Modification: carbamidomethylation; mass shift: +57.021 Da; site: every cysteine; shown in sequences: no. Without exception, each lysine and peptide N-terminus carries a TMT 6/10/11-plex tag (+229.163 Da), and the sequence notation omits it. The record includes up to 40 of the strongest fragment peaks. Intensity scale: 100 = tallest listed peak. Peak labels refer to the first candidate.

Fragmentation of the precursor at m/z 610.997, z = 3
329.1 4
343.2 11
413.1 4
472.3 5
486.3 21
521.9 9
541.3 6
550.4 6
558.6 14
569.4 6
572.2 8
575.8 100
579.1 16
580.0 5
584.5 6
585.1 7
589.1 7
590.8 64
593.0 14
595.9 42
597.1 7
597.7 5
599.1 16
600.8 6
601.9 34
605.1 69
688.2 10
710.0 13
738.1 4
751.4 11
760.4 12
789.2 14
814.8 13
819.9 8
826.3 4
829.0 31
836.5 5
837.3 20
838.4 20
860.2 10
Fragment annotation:
- 413.1: y3 +THR
- 541.3: y4 +Q
- 688.2: y5 +F
- 789.2: y6 +T
- 860.2: y7 +A
- 343.2: b4^2+
- 486.3: b7^2+ +SAQ
- 521.9: b8^2+ +A
- 572.2: b9^2+ +T
- 710.0: b11^2+ +FQ
- 760.4: b12^2+ +T
- 829.0: b13^2+ +H
- 826.3: b6-17
- 751.4: b12-18^2+
- 605.1: prec-18^3+
Leading candidate: GRLESAQATFQTHR (secure)
PTMs: only the fixed ones
Calculated monoisotopic mass: 1829.9699 Da
Share of listed intensity explained: 35%
Bonds covered: 8 of 13
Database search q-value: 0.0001
Protein: Arfaptin-2 (Arfip2, Q8K221)
Precursor neutral mass: 1829.969 Da

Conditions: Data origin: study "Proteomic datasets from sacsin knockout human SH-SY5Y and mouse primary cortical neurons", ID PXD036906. Taxon: Mus musculus. The digesting enzyme was trypsin. Frag. method: CID. Fragment m/z values are accurate only to about 0.5.